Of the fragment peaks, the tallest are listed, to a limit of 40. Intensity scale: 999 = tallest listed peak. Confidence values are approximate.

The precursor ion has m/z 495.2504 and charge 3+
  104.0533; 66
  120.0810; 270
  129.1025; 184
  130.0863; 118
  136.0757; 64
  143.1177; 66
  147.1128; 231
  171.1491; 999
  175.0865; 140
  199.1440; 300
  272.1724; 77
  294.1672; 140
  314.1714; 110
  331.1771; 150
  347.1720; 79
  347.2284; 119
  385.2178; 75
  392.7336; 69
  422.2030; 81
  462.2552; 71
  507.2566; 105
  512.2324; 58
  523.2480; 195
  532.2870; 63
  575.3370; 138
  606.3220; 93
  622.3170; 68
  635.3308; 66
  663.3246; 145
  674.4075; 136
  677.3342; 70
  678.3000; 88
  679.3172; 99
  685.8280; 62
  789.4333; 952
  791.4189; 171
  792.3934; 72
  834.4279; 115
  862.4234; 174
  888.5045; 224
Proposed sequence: IDRFMQAVTGW(diox)K
Estimated confidence: 0.90
Chemical formula: C66H102N18O19S
Theoretical neutral mass: 1482.7289 Da
Error: +0.3 ppm
Intensity explained: 31%
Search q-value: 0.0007
Source protein: Angiotensinogen (AGT, P01019)
Organism: Homo sapiens
Measured neutral mass: 1482.729 Da
Stretches of unproven order: D2-R3, Q6-A7, G10-W11
Marked peaks:
104.0533: imm. M
120.0810: imm. F
129.1025: y1-H2O+
130.0863: y1-NH3+
147.1128: y1+
347.1720: y2-H2O+
385.2178: b3+
422.2030: y3+
523.2480: y4+
532.2870: b4+
622.3170: y5+
635.3308: a5+
663.3246: b5+
685.8280: y11++
834.4279: a7+
862.4234: b7+

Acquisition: Species of origin: Homo sapiens. Experimental condition: material: depleted plasma; treatment: adalimumab; clinical group: axial spondyloarthritis, responder. Digestion enzyme: trypsin. Instrument for these spectra: Q Exactive HF.